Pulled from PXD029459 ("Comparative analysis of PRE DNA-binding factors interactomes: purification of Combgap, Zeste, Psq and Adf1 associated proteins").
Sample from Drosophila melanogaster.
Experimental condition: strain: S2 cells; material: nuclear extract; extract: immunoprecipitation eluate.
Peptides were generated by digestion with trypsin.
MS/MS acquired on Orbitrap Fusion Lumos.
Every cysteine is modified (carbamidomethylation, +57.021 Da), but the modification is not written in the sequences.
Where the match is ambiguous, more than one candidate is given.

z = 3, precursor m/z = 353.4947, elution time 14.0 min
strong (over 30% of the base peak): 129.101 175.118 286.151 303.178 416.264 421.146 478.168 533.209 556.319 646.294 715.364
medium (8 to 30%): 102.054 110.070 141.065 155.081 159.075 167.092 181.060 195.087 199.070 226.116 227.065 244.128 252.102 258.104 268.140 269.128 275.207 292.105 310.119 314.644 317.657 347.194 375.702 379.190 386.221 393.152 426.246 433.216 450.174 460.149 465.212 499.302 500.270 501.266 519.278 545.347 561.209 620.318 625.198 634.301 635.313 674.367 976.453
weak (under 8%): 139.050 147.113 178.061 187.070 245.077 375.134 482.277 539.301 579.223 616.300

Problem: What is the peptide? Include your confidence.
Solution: EDGHGM[+15.9949]IQR [firm, 99%]

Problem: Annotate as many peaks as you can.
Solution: 556.319 [y5-CH4SO], 303.178 [y2], 478.168 [b5-H2O], 286.151 [y2-NH3], 175.118 [y1], 416.264 [y3], 421.146 [b4-H2O], 347.194 [y6-CH4SO(2+)], 110.070 [H immonium], 625.198 [b6-H2O], 620.318 [y5], 433.216 [y8-CH4SO(2+)], 227.065 [b2-H2O], 379.190 [y6(2+)], 499.302 [y4-CH4SO], 102.054 [a1], 465.212 [y8(2+)], 245.077 [b2]

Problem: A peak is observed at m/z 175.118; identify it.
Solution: The ion at m/z 175.118 is y1, corresponding to the last residue (R), charge 1+.

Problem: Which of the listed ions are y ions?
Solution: y1, y2, y3, y5, y6 and y8.

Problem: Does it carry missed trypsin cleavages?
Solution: It has none.

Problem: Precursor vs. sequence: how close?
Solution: Taking 353.4943 as the calculated m/z, the error equals +1.1 ppm.